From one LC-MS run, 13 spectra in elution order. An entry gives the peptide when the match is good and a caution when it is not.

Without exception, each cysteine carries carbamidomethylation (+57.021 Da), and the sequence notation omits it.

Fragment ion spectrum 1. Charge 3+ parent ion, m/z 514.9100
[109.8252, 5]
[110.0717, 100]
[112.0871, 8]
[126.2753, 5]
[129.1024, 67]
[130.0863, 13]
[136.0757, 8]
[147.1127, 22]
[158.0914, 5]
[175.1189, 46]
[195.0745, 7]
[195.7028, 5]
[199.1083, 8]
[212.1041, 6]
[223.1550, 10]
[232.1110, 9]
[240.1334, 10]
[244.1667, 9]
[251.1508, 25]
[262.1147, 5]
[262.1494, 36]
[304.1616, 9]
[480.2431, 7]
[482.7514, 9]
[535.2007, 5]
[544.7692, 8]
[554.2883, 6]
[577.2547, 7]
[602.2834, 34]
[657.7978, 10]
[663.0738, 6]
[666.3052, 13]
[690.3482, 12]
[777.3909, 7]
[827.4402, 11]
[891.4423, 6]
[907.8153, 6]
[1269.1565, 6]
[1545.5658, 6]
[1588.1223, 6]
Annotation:
- 175.1189: y1 +R
- 304.1616: y2 +E
- 544.7692: y8²⁺
- 602.2834: y9²⁺ +D
- 212.1041: b2 +NP
- 158.0914: y1-NH3
- 657.7978: y10-NH3²⁺
- 195.0745: b2-NH3
- 112.0871: Imm-R-NH3
Best match: NPQDEQERIEER
Probability correct: 0.99

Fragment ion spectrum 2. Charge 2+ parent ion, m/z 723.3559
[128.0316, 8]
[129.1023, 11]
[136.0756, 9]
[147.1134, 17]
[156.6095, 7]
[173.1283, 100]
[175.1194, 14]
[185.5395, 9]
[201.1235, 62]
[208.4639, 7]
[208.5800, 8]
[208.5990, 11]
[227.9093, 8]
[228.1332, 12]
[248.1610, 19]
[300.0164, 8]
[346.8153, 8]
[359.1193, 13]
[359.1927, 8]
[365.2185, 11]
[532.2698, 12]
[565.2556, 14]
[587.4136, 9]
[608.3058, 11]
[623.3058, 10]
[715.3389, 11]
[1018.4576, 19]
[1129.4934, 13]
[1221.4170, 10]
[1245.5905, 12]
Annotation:
- 147.1134: y1 +K
- 248.1610: y2 +T
- 1018.4576: y9
- 1245.5905: y11 +VQ
- 623.3058: y11²⁺
- 201.1235: b2 +TV
- 129.1023: y1-H2O
- 359.1927: y3-H2O
- 1129.4934: y10-NH3
- 565.2556: y10-NH3²⁺
- 173.1283: a2
- 228.1332: internal VQ
Best match: TVVQSCGHSLETK
Probability correct: 0.85
Lower-ranked matches: none of these (prob. 0.15)

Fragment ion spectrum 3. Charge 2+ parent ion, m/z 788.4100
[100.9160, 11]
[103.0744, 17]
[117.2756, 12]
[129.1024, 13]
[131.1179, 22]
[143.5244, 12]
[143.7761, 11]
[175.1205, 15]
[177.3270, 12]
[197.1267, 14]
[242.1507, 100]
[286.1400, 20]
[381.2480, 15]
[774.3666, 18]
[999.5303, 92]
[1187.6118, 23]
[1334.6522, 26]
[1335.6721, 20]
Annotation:
- 175.1205: y1 +R
- 774.3666: y7
- 999.5303: y9 +PK
- 1187.6118: y11 +ST
- 242.1507: b2 +LQ
- 286.1400: internal STP
Best match: LQFSTPKEEVGANR
Probability correct: 0.90

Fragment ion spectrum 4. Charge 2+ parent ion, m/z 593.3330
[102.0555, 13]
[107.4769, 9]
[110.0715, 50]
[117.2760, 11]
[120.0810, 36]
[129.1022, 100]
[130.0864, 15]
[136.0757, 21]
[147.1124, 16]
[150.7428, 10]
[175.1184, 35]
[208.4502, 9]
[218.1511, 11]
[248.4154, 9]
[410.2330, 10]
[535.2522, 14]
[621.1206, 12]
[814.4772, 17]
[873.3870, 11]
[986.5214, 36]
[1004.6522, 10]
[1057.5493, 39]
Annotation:
- 175.1184: y1 +R
- 814.4772: y7
- 986.5214: y9 +GD
- 1057.5493: y10 +A
- 102.0555: Imm-E
Best match: KAGDLANELVR
Probability correct: 0.90

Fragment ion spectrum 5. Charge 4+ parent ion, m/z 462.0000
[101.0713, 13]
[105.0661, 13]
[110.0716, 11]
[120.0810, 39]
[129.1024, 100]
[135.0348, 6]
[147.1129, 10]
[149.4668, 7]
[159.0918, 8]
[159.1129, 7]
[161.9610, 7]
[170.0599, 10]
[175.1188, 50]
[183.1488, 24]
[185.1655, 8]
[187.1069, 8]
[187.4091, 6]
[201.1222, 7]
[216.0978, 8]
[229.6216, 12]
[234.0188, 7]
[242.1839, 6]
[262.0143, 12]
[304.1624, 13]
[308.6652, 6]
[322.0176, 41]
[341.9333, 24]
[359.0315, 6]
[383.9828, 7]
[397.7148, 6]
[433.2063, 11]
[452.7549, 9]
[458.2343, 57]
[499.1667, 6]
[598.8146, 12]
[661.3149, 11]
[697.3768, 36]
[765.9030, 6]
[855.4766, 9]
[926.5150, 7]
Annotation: no assignments
Best match: unassigned

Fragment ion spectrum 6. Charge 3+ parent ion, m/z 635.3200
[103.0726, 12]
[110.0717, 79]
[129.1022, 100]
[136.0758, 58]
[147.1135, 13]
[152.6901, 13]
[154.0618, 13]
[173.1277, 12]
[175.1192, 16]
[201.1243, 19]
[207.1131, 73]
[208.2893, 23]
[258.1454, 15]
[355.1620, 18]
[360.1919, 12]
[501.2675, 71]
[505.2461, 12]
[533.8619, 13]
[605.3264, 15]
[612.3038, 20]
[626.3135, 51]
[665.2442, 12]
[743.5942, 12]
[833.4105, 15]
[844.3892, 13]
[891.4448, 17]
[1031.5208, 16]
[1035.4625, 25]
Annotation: no assignments
Best match: unidentified

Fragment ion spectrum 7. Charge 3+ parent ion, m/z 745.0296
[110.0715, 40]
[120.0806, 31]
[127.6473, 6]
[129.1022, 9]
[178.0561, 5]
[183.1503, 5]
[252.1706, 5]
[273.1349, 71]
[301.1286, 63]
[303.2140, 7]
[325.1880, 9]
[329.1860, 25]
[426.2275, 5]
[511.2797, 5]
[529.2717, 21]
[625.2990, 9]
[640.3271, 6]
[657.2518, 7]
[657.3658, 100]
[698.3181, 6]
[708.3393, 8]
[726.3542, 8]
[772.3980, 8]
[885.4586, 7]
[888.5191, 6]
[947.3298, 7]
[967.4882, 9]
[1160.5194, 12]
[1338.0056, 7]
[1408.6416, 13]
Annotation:
- 303.2140: y2 +RK
- 657.3658: y5 +PQE
- 329.1860: y5²⁺
- 772.3980: y6 +D
- 1160.5194: y9 +CDL
- 1408.6416: y11 +TF
- 301.1286: b2 +HY
- 625.2990: b5 +PLN
- 726.3542: b6 +T
- 129.1022: y1-H2O
- 708.3393: b6-H2O
- 273.1349: a2
- 325.1880: internal PLN
- 110.0715: Imm-H
- 120.0806: Imm-F
Best match: HYPLNTVTFCDLDPQERK
Probability correct: 0.90

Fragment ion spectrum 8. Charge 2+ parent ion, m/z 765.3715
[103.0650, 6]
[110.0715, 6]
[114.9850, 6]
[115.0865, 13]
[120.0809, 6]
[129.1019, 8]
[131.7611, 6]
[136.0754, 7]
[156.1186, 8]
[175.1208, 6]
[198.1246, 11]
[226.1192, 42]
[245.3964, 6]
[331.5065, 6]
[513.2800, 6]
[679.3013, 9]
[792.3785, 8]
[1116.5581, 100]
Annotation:
- 175.1208: y1 +R
- 679.3013: y5
- 792.3785: y6 +I
- 1116.5581: y9 +PNI
- 198.1246: internal PQ-CO
- 226.1192: internal PQ
Best match: GMPQPNIIWSACR
Probability correct: 0.90

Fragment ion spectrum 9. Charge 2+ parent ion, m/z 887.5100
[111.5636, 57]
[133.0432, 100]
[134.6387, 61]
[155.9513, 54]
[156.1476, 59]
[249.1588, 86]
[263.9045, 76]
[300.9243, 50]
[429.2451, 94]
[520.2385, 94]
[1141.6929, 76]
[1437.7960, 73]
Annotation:
- 429.2451: y4
- 1141.6929: y11
- 520.2385: b4
- 249.1588: a2
Best match: YIQDIVASTLKLPANK
Probability correct: 0.60
Lower-ranked matches: none of these (prob. 0.40)

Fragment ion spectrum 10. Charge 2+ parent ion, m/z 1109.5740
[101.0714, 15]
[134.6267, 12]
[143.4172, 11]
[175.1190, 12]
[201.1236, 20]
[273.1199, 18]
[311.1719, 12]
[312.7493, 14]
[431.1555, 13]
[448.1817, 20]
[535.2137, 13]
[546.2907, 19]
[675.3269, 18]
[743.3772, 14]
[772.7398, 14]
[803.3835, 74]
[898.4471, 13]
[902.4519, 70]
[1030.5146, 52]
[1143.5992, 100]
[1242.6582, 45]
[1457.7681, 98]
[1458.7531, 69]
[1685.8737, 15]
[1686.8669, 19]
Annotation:
- 175.1190: y1 +R
- 546.2907: y4 +ELE
- 675.3269: y5 +E
- 803.3835: y6 +Q
- 902.4519: y7 +V
- 1030.5146: y8 +Q
- 1143.5992: y9 +L
- 1242.6582: y10 +V
- 1457.7681: y12 +SQ
- 1685.8737: y14 +DI
- 201.1236: b2 +IS
- 311.1719: b3-H2O
- 743.3772: b7-H2O
- 273.1199: internal SQG
- 448.1817: internal QGFD
- 101.0714: Imm-Q
- 1686.8669: y14 13C
Best match: ISQGFDISQVLQVQEELER
Probability correct: 0.99

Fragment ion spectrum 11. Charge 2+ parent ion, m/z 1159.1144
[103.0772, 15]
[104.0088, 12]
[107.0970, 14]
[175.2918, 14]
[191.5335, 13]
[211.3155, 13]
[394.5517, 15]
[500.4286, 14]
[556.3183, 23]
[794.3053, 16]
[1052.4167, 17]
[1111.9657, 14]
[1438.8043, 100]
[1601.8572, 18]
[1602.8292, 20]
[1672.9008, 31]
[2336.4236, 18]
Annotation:
- 556.3183: y5
- 1438.8043: y13
- 1601.8572: y14 +Y
- 1672.9008: y15 +A
Best match: VGCTNIAYPTLVVELMPNGLR
Probability correct: 0.60
Lower-ranked matches: none of these (prob. 0.40)

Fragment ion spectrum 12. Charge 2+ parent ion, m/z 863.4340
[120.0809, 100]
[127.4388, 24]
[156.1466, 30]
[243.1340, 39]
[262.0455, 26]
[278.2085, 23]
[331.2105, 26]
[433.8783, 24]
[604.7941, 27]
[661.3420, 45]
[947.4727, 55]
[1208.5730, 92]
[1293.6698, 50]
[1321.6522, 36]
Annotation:
- 947.4727: b7
- 1208.5730: b9 +FN
- 604.7941: b9²⁺
- 1321.6522: b10 +L
- 661.3420: b10²⁺
- 1293.6698: a10
- 243.1340: internal LE
- 120.0809: Imm-F
Best match: NTIREWFFNLLESG
Probability correct: 0.60
Lower-ranked matches: none of these (prob. 0.40)

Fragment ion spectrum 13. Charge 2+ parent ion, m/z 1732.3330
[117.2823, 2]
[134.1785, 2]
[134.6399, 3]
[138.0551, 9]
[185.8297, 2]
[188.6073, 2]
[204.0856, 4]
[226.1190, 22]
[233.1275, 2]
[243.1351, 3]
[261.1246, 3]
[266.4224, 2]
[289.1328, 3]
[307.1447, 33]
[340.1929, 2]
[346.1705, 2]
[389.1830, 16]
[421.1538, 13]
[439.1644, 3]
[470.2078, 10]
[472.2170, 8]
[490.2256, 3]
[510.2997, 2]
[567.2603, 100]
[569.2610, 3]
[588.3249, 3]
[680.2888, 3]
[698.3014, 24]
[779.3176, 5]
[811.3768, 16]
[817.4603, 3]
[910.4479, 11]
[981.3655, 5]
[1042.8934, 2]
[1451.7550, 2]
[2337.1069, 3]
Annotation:
- 307.1447: y2 +CK
- 470.2078: y3 +Y
- 567.2603: y4 +P
- 698.3014: y5 +M
- 811.3768: y6 +L
- 910.4479: y7 +V
- 1451.7550: y12
- 243.1351: b2 +LE
- 289.1328: y2-H2O
- 2337.1069: b21-NH3
- 226.1190: internal PQ
- 233.1275: internal PY-CO
- 261.1246: internal PY
- 389.1830: internal PQY
- 421.1538: internal PYC
Best match: LELPQYTSSDSDVESPYTLIDSLVLMPYCK
Probability correct: 0.90

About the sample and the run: Sample organism: Homo sapiens. Conditions of this sample: run type: fraction series; material: kidney cortex biopsy, pooled; fraction: gel slice 05. The peptides come from proteins digested with trypsin. Run on Q Exactive HF.